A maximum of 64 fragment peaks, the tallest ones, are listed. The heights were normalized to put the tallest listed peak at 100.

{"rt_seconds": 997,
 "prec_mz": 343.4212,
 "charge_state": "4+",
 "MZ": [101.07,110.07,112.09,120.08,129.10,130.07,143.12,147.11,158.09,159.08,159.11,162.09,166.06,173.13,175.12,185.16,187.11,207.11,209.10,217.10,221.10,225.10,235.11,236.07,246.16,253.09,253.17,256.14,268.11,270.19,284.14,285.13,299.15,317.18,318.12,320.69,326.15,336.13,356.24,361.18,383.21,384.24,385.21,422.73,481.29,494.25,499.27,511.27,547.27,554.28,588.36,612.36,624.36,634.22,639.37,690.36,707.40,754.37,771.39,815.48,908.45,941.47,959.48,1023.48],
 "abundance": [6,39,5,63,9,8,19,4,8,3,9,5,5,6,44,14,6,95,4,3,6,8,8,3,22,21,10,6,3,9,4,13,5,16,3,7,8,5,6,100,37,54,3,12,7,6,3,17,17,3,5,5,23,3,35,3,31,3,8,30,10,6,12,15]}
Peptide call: LSFDHM(+15.99)LQHAR (very high, 99%)
Mods: oxidation on M6 | Elemental formula: C59H91N19O17S | Theoretical neutral mass: 1369.6561 Da | Intensity explained: 37% | Cleavages seen: 8 of 10 | Peptide ends: one end was not made by the enzyme
Fragment annotation: imm. F (120.08), y1 (175.12), imm. H (110.07), y3 (383.21), y6-64 (707.40), y5 (624.36), y2 (246.16), y4 (511.27), y8 (1023.48), y8-64 (959.48), y7 (908.45), y1-17 (158.09), y6 (771.39), y4^2 (256.14), y4-17 (494.25), imm. Q (101.07), a2 (173.13), imm. R-17 (112.09), y6-17 (754.37)

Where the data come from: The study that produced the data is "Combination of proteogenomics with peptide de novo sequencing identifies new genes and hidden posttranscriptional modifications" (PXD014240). Species: Sordaria macrospora. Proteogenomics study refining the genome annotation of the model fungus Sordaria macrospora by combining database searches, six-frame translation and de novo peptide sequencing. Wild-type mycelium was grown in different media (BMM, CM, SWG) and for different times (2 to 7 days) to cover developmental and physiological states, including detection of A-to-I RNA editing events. The sample: strain: R19027 (wild type); genotype: wild type; genome: PRJNA391581; material: mycelium; time: 7 days; medium: BMM liquid medium; method: trypsin digestion, pH 8. Peptides were produced with trypsin as the protease.